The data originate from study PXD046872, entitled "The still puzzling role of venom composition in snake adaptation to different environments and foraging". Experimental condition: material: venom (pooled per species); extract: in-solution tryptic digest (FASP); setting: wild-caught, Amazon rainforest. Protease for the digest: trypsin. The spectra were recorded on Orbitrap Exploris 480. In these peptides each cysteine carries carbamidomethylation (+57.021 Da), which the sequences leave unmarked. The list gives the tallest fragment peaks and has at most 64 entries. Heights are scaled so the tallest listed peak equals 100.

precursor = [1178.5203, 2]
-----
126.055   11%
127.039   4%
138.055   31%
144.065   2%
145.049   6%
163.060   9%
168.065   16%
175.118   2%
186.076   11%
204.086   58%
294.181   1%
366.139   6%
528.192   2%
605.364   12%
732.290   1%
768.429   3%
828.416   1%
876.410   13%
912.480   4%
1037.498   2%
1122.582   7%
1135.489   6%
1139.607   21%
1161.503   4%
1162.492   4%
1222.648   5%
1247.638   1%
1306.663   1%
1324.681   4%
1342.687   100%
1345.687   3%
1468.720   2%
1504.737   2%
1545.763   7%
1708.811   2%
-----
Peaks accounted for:
138.055 HexNAc fragment oxonium
144.065 HexNAc fragment oxonium
168.065 HexNAc-2H2O oxonium
186.076 HexNAc-H2O oxonium
204.086 HexNAc oxonium
294.181 y_2
366.139 HexHexNAc oxonium
528.192 Hex2HexNAc oxonium
605.364 y_5
768.429 y_6
828.416 b_8-H2O
912.480 y_8
1139.607 Y0
1342.687 Y1
1545.763 Y2
Putative IDs:
1. IN(+1216.42)GSYPTIFK (90%)
Mods: an N-glycan of composition HexNAc2Hex5 on N2
Elemental formula: C100H158N14O50
Theoretical neutral mass: 2355.0251 Da
Intensity explained: 76%
Protein: BATXPDE1 (A0A1L8D6B7)
Measured neutral mass: 2355.026 Da